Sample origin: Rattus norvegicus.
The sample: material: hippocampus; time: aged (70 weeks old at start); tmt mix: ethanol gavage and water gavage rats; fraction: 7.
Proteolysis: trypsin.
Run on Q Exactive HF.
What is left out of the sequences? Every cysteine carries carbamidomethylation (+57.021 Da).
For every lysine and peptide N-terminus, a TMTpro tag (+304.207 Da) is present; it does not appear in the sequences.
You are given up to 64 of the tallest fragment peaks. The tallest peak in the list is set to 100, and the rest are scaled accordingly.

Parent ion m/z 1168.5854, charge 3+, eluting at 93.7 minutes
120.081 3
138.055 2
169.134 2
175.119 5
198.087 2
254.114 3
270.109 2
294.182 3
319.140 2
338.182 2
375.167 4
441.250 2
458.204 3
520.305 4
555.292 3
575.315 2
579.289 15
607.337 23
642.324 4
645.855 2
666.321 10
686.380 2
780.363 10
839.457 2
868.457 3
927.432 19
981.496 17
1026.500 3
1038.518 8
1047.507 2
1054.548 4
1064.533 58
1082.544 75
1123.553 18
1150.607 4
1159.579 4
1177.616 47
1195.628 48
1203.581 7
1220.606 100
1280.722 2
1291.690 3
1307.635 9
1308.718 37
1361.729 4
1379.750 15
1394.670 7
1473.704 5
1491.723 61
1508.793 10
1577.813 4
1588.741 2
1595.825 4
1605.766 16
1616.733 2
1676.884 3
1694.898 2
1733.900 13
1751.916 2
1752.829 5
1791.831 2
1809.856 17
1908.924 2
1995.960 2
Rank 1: GGTSPYNTLIAESVGFNPSSPPVFNSPGSYR, probability 99%
Monoisotopic mass: 3502.7330 Da | Intensity explained: 94% | Bond coverage: 24 of 30 | Taxon: Rattus norvegicus | Order not fixed by the main ion series: G1-T3, P5-N7, P27-S29
Fragment annotation: 120.081 -> imm(F), 175.119 -> y1, 294.182 -> internal PPV, 319.140 -> internal GFN, 338.182 -> y2, 375.167 -> internal PYN, 441.250 -> internal PPVF, 520.305 -> b3, 555.292 -> internal PPVFN, 579.289 -> y5, 607.337 -> b4, 642.324 -> internal PPVFNS, 666.321 -> y6, 686.380 -> b5-18, 780.363 -> y7, 927.432 -> y8, 981.496 -> b7, 1026.500 -> y9, 1054.548 -> a8, 1064.533 -> b8-18, 1082.544 -> b8, 1123.553 -> y10, 1177.616 -> b9-18, 1195.628 -> b9, 1203.581 -> y11-17, 1220.606 -> y11, 1280.722 -> a10, 1291.690 -> b10-17, 1307.635 -> y12, 1308.718 -> b10, 1361.729 -> b11-18, 1379.750 -> b11, 1394.670 -> y13, 1473.704 -> y14-18, 1491.723 -> y14, 1508.793 -> b12, 1577.813 -> b13-18, 1588.741 -> y15-17, 1595.825 -> b13, 1605.766 -> y15, 1676.884 -> b14-18, 1694.898 -> b14, 1733.900 -> b15-18, 1751.916 -> b15, 1752.829 -> y16, 1791.831 -> y17-18, 1809.856 -> y17, 1908.924 -> y18, 1995.960 -> y19